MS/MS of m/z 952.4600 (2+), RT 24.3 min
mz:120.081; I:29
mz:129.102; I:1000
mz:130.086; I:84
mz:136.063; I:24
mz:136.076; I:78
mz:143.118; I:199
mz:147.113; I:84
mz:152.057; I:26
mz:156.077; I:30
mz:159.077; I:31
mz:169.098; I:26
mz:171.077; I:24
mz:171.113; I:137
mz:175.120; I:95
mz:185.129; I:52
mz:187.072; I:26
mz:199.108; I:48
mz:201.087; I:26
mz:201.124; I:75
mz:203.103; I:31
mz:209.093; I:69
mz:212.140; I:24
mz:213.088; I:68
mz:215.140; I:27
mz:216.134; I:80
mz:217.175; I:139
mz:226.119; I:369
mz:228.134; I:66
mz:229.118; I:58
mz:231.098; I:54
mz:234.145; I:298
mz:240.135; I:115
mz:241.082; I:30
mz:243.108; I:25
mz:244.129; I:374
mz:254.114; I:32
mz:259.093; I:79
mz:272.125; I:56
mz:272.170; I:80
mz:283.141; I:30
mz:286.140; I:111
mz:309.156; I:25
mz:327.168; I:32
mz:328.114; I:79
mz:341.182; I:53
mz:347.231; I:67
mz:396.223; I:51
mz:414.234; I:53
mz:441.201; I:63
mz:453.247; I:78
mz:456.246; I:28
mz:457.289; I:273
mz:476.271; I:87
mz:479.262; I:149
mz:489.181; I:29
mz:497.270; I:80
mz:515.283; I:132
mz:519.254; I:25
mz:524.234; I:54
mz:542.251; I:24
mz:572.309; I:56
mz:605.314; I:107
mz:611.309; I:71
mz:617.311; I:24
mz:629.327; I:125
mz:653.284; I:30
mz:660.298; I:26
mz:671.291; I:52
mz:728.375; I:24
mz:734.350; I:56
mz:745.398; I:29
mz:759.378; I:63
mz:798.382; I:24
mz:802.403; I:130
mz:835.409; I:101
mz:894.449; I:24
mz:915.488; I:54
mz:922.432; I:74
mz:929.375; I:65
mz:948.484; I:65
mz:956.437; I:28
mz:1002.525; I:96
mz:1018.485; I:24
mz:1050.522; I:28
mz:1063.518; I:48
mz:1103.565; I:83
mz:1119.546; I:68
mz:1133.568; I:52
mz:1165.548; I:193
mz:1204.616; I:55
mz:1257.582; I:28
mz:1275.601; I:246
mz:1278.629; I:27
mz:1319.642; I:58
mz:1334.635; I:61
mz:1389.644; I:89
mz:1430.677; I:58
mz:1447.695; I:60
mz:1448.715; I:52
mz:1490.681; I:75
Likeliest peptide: GIDKTNPDDLTEEEISK
Confidence: 99%
Alternative assignments: none in contention
Mods: none
Molecular formula: C79H130N20O34
Precursor neutral mass: 1902.905 Da
Peptide ends: one end was not made by the enzyme
Fragment matches:
147.113  y1 +K
234.145  y2 +S
347.231  y3 +I
476.271  y4 +E
605.314  y5 +E
734.350  y6 +E
835.409  y7 +T
948.484  y8 +L
1063.518  y9 +D
1275.601  y11 +PD
1389.644  y12 +N
1490.681  y13 +T
171.113  b2 +GI
286.140  b3 +D
414.234  b4 +K
515.283  b5 +T
629.327  b6 +N
956.437  b9 +PDD
129.102  y1-H2O
130.086  y1-NH3
216.134  y2-H2O
1257.582  y11-H2O
396.223  b4-H2O
497.270  b5-H2O
611.309  b6-H2O
143.118  a2
328.114  internal-PDD
441.201  internal-PDDL
489.181  internal-TEEE
671.291  internal-PDDLTE

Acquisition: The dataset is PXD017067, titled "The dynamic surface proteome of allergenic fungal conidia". Conditions of this sample: organism: Alternaria alternata; material: resting conidia. Protein digestion was performed with trypsin. The instrument was Q Exactive.